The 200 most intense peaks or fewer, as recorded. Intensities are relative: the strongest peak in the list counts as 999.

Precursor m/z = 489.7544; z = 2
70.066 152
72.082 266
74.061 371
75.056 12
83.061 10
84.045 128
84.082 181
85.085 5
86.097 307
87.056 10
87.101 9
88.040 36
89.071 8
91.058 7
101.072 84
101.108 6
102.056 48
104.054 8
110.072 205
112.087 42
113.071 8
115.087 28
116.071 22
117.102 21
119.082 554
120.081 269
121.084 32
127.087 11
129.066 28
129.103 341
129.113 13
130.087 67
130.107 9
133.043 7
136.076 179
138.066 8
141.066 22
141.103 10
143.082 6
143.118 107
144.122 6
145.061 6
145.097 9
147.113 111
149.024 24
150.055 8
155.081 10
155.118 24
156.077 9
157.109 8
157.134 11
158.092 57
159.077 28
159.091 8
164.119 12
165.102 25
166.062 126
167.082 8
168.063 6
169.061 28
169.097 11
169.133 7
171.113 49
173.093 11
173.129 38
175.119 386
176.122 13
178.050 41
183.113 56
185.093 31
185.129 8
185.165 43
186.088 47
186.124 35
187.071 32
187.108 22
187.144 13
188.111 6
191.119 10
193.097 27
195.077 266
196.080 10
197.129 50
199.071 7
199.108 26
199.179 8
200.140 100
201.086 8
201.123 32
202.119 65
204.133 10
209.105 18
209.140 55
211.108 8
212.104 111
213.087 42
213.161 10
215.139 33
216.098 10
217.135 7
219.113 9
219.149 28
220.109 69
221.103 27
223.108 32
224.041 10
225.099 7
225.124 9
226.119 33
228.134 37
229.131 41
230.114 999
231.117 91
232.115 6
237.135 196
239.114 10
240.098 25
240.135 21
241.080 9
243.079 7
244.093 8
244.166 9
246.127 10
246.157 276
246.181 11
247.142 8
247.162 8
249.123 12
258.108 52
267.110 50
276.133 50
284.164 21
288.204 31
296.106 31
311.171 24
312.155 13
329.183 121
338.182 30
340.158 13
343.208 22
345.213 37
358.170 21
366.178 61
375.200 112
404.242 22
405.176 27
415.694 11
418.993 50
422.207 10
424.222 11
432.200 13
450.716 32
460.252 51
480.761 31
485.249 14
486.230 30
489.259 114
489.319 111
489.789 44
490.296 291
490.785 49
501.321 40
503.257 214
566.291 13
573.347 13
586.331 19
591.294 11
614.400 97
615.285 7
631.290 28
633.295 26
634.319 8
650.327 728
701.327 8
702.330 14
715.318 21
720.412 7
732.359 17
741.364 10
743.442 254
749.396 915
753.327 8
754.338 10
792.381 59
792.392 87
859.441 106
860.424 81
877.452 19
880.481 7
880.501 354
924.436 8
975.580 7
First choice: TQVFQEAR
ID confidence: near certain, 99%
Also possible: -
Elemental formula: C42H67N13O14; Calculated mass: 977.4930 Da; Mass error: +1.2 ppm; Backbone bonds with an ion: 7 of 7; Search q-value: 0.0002; Protein's organism: Sordaria macrospora; Stretches of unproven order: none
Ion assignments: 72.082 = immonium V; 74.061 = a1; 84.045 = immonium E-H2O; 101.072 = immonium Q; 102.056 = immonium E; 112.087 = immonium R-NH3; 120.081 = immonium F; 121.084 = immonium F M+1; 129.113 = immonium R; 157.109 = y1-H2O; 158.092 = y1-NH3; 173.093 = internal EA-CO; 175.119 = y1; 176.122 = y1 M+1; 200.140 = internal QV-CO; 201.086 = internal EA; 202.119 = a2; 212.104 = b2-H2O; 213.087 = b2-NH3; 228.134 = internal QV; 229.131 = y2-NH3; 230.114 = b2; 231.117 = b2 M+1; 240.098 = internal QE-H2O; 246.157 = y2; 247.162 = y2 M+1; 258.108 = internal QE; 276.133 = internal FQ; 311.171 = b3-H2O; 312.155 = b3-NH3; 329.183 = b3; 358.170 = y3-NH3; 375.200 = y3; 405.176 = internal FQE; 485.249 = y4-H2O; 486.230 = y4-NH3; 503.257 = y4; 633.295 = y5-NH3; 650.327 = y5; 749.396 = y6; 859.441 = y7-H2O; 860.424 = y7-NH3; 877.452 = y7

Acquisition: The sample comes from Sordaria macrospora. Conditions of this sample: material: mycelium; medium: Sordaria Westergaard's medium with 50 nM biotin and 40 mg/L arginine; time: 4 days growth; treatment: biotin boost 10 µM, 30 min; extract: biotin affinity purification (Strep-Tactin). Cleaved with trypsin. Source instrument: Q Exactive HF. Fragments with a clear isotope pattern were recalculated as singly charged ions.